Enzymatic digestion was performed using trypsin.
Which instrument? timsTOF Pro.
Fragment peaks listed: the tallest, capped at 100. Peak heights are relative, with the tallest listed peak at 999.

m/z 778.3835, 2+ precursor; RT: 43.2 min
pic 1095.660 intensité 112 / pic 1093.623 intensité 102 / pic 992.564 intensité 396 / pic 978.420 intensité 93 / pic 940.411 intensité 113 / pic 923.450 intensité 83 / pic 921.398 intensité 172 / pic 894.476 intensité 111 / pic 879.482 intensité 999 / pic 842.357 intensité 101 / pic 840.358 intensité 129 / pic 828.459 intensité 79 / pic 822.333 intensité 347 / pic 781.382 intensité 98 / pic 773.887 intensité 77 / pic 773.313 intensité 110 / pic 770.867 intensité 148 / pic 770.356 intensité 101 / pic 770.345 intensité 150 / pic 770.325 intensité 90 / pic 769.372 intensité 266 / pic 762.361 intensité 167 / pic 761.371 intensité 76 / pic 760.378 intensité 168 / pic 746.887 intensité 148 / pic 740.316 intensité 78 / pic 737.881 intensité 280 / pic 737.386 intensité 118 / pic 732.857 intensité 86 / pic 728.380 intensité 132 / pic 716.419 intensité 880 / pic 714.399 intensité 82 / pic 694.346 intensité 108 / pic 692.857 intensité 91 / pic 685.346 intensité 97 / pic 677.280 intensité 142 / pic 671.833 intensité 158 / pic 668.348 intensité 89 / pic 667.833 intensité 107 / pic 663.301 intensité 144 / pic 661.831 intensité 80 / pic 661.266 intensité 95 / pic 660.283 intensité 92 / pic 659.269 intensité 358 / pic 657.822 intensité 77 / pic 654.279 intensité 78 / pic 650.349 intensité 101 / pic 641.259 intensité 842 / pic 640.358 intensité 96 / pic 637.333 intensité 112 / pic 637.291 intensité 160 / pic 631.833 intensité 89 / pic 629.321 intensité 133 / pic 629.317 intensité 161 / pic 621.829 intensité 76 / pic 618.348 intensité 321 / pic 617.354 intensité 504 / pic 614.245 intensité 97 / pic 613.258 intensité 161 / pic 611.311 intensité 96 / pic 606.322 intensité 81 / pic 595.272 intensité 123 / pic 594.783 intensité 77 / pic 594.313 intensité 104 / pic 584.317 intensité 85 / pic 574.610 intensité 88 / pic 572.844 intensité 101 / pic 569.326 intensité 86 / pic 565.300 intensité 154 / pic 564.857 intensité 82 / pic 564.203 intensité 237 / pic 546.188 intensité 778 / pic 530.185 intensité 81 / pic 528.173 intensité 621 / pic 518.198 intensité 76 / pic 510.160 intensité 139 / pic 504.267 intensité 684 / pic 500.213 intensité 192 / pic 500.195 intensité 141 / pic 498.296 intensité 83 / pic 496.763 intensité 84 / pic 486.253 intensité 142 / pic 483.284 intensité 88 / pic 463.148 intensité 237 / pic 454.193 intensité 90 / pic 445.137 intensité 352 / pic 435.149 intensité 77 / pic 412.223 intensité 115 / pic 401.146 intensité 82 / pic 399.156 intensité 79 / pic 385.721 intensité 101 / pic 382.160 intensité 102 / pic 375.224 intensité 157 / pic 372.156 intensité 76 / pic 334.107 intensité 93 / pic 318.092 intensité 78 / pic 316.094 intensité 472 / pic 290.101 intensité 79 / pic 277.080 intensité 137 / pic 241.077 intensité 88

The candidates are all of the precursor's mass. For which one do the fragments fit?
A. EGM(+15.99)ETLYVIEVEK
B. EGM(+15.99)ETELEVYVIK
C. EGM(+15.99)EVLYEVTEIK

A, sequence EGM(+15.99)ETLYVIEVEK. Tally of matched b and y ions: 12 for A, 6 for B and 4 for C.

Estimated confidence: 99%
Peak annotations:
m/z 879.48: y7
m/z 716.42: y6
m/z 546.19: b5-H2O
m/z 504.27: y4
m/z 617.35: y5
m/z 316.09: b3-H2O
m/z 992.56: y8
m/z 659.27: b6-H2O
m/z 445.14: b4-H2O
m/z 822.33: b7-H2O
m/z 769.37: precursor-H2O++
m/z 463.15: b4
m/z 564.20: b5
m/z 921.40: b8-H2O
m/z 375.22: y3
m/z 486.25: y4-H2O
m/z 677.28: b6
m/z 500.20: b5-CH4SO
m/z 1093.62: y9
m/z 685.35: y11++
m/z 334.11: b3